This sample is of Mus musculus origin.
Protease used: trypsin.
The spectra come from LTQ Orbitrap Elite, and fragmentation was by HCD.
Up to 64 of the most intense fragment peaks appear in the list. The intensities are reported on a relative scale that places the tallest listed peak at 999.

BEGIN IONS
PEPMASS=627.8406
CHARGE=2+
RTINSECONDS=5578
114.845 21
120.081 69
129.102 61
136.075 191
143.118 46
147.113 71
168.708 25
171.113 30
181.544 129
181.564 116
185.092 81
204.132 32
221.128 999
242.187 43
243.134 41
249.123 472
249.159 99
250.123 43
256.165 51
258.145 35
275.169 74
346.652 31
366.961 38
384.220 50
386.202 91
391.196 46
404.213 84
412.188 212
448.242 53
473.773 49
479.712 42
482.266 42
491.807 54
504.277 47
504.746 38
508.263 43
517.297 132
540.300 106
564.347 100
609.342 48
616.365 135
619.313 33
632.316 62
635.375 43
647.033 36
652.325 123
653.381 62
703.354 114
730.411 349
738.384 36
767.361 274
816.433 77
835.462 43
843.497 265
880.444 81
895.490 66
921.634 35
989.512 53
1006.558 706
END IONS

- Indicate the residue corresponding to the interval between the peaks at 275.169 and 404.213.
  The gap comes to 129.044. The residue that fits is glutamate (E), residue mass 129.043.

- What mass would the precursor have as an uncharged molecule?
  1253.667 Da, the result of (m/z minus 1.00728) times 2.

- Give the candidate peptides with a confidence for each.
  TFYLNVLEQK, 99%

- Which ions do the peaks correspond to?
  m/z 120.081: imm(F)
m/z 129.102: y1-H2O
m/z 136.075: imm(Y)
m/z 147.113: y1
m/z 221.128: a2
m/z 243.134: internal-LE
m/z 249.123: b2
m/z 258.145: y2-NH3
m/z 275.169: y2
m/z 386.202: y3-H2O
m/z 391.196: internal-YLN
m/z 404.213: y3
m/z 412.188: b3
m/z 517.297: y4
m/z 616.365: y5
m/z 730.411: y6
m/z 738.384: b6
m/z 843.497: y7
m/z 1006.558: y8

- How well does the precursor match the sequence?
  Calculation gives m/z 627.8401, hence an error of +0.8 ppm.

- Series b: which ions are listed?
  b2, b3 and b6.